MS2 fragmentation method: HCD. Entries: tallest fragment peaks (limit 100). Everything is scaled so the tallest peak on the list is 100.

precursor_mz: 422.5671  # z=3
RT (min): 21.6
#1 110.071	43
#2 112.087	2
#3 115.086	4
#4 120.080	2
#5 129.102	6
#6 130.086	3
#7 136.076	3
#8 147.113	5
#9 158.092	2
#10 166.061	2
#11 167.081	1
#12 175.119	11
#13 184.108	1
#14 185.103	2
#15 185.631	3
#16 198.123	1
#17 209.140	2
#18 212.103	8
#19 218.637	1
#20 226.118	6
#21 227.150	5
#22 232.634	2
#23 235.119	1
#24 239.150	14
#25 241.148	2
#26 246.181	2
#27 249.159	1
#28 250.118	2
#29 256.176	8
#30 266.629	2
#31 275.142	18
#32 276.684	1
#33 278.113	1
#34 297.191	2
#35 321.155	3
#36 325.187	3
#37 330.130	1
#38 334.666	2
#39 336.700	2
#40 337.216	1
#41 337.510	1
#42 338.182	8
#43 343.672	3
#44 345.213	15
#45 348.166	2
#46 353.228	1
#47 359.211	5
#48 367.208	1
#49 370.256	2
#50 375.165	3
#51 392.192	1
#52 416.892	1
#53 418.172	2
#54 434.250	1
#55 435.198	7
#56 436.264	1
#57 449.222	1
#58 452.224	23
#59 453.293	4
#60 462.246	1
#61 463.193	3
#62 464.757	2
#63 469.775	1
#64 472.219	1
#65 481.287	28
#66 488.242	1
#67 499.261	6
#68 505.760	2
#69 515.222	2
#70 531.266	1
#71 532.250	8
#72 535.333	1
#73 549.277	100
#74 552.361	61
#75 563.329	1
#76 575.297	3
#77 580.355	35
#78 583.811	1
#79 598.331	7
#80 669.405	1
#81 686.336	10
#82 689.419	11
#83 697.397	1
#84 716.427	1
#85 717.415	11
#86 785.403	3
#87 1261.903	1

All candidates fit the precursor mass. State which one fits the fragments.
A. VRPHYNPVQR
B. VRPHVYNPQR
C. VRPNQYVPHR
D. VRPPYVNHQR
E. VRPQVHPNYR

Best fit: E
Matched b and y ions by option: 5 for A, 5 for B, 5 for C, 5 for D and 18 for E.

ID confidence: very strong
Fragment matches:
immonium H	110.071
immonium R-NH3	112.087
b2-NH3 2+	120.080
immonium Y	136.076
y1-NH3	158.092
y1	175.119
internal PN-CO	184.108
internal PQ-CO	198.123
internal PN	212.103
internal PQ	226.118
b4-NH3 2+	232.634
internal HP	235.119
b2-NH3	239.150
b4 2+	241.148
internal NY-CO	250.118
b2	256.176
y4-NH3 2+	266.629
y4 2+	275.142
internal NY	278.113
y2-NH3	321.155
internal PQV	325.187
y8 3+	337.510
y2	338.182
y5 2+	343.672
b3	353.228
b6 2+	359.211
internal PNY	375.165
prec-NH3 3+	416.892
y3-NH3	435.198
y3	452.224
a4	453.293
internal PQVH	462.246
b8 2+	464.757
b4	481.287
y8 2+	505.760
y4-H2O	531.266
y4-NH3	532.250
y4	549.277
a5	552.361
b5-NH3	563.329
y9-NH3 2+	575.297
b5	580.355
y9 2+	583.811
y5	686.336
a6	689.419
b6	717.415
y6	785.403